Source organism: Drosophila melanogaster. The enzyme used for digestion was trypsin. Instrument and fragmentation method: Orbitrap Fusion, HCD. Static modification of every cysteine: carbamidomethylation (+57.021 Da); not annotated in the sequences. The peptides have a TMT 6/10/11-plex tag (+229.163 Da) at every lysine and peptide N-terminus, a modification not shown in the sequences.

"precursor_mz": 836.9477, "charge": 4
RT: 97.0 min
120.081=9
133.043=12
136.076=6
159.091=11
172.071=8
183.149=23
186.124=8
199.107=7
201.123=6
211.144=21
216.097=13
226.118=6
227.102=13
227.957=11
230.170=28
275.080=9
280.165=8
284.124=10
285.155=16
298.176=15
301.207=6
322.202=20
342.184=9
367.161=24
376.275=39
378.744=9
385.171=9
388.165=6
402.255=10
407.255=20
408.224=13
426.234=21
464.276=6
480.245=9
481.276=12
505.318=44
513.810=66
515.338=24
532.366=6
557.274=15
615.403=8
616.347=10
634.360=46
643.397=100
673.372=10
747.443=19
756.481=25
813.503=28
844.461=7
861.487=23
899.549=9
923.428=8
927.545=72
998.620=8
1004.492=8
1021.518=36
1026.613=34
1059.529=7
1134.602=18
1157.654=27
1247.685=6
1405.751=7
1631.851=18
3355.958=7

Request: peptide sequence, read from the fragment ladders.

Precursor m/z 836.9477 at 4+ works out to 3343.762 Da neutral mass.

The y series is read from the C-terminus and starts from water plus a proton (19.018):
y1 376.275: +357.257 = K(+229.16)
y2 505.318: +129.043 = E
y3 634.360: +129.042 = E
y4 747.443: +113.083 = L/I
y5 861.487: +114.044 = N
y6 1021.518: +160.031 = C(+57.02)
y7 1134.602: +113.084 = L/I
y8 1247.685: +113.083 = L/I
y10 1405.751: +158.066 = a gap that could be A + S, or G + T
y12 1631.851: +226.100 = a gap that could be E + P
The last y ion falls 1712.92 short of MH+, which corresponds to a gap, left open

Here is the b series, read from the N-terminus and starting from a proton (1.007):
b1 301.207: +300.200 = A with the terminal +229.16
b2 402.255: +101.048 = T
b3 515.338: +113.083 = L/I
b4 643.397: +128.059 = Q
b5 756.481: +113.084 = L/I
b6 813.503: +57.022 = G
b7 927.545: +114.042 = N
b8 1026.613: +99.068 = V
b9 1157.654: +131.041 = M

Given the precursor mass, the b ion at 1157.654 and the y ion at 1631.851 break bonds that are 556.27 apart: a gap, left open

Combined: ATLQLGNVM[gap 556.27][gap 226.100][gap 158.066]LLCNLEEK. These steps give only the mass of each gap. Any L could be I.

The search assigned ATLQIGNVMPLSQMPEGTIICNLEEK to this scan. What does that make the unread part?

556.27: PLSQM, 556.268 by calculation
226.100: PE, 226.095 by calculation
158.066: GT, 158.069 by calculation
Total: 3343.760 Da calculated, 3343.762 Da from the precursor.

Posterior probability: 0.99
Peak annotations:
b4	643.397
b7	927.545
y3	634.360
y2	505.318
y1	376.275
y6	1021.518
b8	1026.613
b6	813.503
tag ion	230.170
b9	1157.654
b5	756.481
b3	515.338
int. PL-CO	183.149
y5	861.487
int. PL	211.144
int. PLSQ	426.234
y4	747.443
y7	1134.602
y12	1631.851
int. IGN	285.155
int. PLSQM	557.274
int. PLS	298.176
int. SQ	216.097
int. PE	227.102
imm C(cam)	133.043
y3-H2O	616.347
int. PEG	284.124
b2	402.255
a7	899.549
int. PEGT	385.171
int. CN	275.080
int. MPL	342.184
y6-NH3	1004.492
int. GN	172.071
a8	998.620
a4	615.403
int. PLS-H2O	280.165
int. PE-CO	199.107
y5-NH3	844.461
y10	1405.751
y8	1247.685
int. LS	201.123
b1	301.207
int. ICN	388.165